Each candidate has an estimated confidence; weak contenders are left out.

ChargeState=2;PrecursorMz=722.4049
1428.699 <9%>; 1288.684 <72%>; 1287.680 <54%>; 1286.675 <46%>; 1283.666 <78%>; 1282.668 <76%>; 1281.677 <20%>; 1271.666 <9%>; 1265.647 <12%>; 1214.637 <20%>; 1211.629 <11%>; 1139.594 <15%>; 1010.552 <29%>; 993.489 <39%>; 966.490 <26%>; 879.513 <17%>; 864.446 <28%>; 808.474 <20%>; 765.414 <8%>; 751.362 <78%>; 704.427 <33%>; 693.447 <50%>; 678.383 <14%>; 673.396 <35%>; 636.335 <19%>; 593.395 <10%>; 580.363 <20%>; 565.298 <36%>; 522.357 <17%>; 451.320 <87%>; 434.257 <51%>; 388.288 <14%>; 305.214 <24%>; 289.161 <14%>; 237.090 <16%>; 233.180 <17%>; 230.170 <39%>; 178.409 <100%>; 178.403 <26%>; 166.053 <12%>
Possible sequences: {"(tmtpro)-EMADLEK(tmtpro)": 0.99}
Mods: a TMTpro tag on the N-terminus and a TMTpro tag on K7
Formula: C50[13C]14H108N10[15N]4O20S
Matched intensity: 38%
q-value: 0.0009
Source protein: COMM domain-containing protein 5 (COMMD5, Q9GZQ3)
Location: 210-216
Precursor neutral mass: 1442.795 Da
Order not fixed by the main ion series: none
Peak assignments: whole tag at 305.214, b1 at 434.257, y1 at 451.320, b2 at 565.298, y2 at 580.363, b3 at 636.335, y3 at 693.447, b4 at 751.362, y4 at 808.474, b5 at 864.446, y5 at 879.513, b6 at 993.489, y6 at 1010.552

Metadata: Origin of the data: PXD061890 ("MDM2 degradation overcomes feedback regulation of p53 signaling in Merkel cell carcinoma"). Organism(s): Homo sapiens. The proteins underwent trypsin digestion. The mass spectrometer used was Orbitrap Fusion Lumos, with HCD as the fragmentation method.